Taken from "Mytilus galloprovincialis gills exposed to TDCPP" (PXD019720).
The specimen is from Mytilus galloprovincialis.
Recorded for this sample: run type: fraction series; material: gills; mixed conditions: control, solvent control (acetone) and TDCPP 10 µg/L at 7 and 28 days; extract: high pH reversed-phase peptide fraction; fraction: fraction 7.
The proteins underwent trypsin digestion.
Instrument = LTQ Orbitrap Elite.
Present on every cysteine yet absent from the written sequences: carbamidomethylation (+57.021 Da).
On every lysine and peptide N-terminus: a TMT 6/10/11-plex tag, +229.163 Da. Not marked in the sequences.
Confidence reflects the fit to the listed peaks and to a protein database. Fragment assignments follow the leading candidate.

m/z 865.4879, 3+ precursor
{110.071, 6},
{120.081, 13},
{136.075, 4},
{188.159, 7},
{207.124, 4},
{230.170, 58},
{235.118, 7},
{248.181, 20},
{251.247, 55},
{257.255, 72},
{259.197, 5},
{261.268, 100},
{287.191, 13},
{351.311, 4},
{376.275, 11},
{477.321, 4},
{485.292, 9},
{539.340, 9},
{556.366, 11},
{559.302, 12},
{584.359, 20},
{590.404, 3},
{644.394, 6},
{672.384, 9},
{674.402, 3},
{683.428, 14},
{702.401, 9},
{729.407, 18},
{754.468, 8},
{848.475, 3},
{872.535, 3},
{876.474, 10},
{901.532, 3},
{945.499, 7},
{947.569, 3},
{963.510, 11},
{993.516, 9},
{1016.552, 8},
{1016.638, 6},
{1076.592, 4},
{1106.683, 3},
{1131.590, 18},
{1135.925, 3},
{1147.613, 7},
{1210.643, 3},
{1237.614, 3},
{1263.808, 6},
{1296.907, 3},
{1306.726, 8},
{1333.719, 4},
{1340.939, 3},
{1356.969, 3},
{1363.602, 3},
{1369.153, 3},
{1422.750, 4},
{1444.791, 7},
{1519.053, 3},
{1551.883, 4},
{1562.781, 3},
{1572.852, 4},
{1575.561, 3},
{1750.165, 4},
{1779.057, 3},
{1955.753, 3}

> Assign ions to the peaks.
y1 +K = 376.275, y2 +Y = 539.340, y3 +Y = 702.401, y5 +QY = 993.516, b1 +G = 287.191, b3 +PT = 485.292, b4 +V = 584.359, b5 +V = 683.428, b6 +A = 754.468, b7 +F = 901.532, b8 +D = 1016.552, b9 +D = 1131.590, a1 = 259.197, a4 = 556.366, immonium F = 120.081, immonium Y = 136.075, tag ion = 230.170

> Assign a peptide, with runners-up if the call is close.
1. GPTVVAFDDKLQYYYK | 99%